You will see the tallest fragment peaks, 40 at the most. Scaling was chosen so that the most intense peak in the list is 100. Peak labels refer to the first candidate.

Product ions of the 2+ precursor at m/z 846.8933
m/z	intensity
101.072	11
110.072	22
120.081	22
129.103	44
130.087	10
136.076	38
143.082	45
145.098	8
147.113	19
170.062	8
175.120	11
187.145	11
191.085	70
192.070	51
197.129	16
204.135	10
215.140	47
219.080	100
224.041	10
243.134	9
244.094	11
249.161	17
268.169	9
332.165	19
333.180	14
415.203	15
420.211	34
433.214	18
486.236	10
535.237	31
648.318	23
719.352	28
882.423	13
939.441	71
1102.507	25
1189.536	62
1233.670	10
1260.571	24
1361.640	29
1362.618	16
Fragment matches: none
ID: unknown
Observed mass: 1691.772 Da

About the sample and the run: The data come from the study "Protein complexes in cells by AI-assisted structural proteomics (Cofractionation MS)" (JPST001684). Organism of origin: Bacillus subtilis subsp. subtilis str. 168. Sample details: strain: 168. Digestion enzyme: trypsin. Tandem mass spectra were obtained on Q Exactive.